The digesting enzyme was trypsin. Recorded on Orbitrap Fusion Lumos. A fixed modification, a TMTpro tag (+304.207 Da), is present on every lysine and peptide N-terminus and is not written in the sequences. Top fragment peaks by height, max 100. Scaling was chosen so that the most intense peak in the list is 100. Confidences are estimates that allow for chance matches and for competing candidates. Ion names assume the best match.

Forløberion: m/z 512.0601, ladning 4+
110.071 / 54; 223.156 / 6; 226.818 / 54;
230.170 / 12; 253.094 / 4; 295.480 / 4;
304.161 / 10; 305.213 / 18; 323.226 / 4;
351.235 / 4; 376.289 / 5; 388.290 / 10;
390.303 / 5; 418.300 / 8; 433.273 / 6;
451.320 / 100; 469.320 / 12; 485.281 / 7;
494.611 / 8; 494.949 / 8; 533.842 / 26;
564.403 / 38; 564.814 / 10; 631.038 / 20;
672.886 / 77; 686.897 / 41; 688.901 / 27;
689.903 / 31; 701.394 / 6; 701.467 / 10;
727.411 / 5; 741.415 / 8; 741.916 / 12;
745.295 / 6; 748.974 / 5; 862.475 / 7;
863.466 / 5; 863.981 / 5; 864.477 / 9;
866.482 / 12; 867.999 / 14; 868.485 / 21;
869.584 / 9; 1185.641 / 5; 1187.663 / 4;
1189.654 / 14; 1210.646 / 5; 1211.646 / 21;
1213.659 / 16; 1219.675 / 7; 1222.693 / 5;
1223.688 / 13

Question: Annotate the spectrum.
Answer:
| m/z | ion |
|---|---|
| 110.071 | imm H |
| 253.094 | int. DH |
| 305.213 | tag ion |
| 351.235 | y3++ |
| 390.303 | a1 |
| 418.300 | b1 |
| 451.320 | y1 |
| 469.320 | b3++ |
| 494.611 | b7+++ |
| 494.949 | b7+++ 13C |
| 533.842 | b4++ |
| 564.403 | y2 |
| 672.886 | b6++ |
| 701.467 | y3 |
| 741.415 | b7++ |
| 741.916 | b7++ 13C |

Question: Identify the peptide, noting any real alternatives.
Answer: LSKEYDHIK, 98%